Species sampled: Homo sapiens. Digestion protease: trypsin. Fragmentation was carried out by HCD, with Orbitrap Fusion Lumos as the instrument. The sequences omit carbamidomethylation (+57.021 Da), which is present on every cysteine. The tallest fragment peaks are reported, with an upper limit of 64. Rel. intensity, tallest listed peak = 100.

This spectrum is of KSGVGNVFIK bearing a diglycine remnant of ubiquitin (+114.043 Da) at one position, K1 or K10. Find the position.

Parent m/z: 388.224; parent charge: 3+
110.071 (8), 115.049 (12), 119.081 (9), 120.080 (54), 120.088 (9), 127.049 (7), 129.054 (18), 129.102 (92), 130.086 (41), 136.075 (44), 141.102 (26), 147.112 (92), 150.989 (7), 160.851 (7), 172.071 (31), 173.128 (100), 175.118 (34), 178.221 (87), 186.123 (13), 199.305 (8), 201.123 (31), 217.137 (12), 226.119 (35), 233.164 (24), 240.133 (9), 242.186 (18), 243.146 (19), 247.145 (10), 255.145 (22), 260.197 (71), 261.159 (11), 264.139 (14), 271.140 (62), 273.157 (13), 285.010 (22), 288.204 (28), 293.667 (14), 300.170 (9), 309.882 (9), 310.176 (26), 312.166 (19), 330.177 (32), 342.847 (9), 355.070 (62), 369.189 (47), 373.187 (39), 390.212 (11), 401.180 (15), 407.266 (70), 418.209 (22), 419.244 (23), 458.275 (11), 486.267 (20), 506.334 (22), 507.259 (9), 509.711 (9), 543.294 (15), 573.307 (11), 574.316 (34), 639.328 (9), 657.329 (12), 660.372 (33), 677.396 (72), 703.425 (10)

Take y_1 at 147.112, y_2 at 260.197 and y_6 at 677.396: this evidence fits K1 and not K10. Modified at K1: K(gg)SGVGNVFIK.

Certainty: 0.99
Marked peaks: 147.112 [y_1] | 260.197 [y_2] | 407.266 [y_3] | 506.334 [y_4] | 677.396 [y_6] | 330.177 [b_2] | 486.267 [b_4] | 543.294 [b_5] | 657.329 [b_6] | 129.102 [y_1-H2O] | 130.086 [y_1-NH3] | 242.186 [y_2-H2O] | 660.372 [y_6-NH3] | 312.166 [b_2-H2O] | 369.189 [b_3-H2O] | 458.275 [a_4] | 271.140 [VGN internal] | 418.209 [GNVF internal] | 120.080 [F immonium]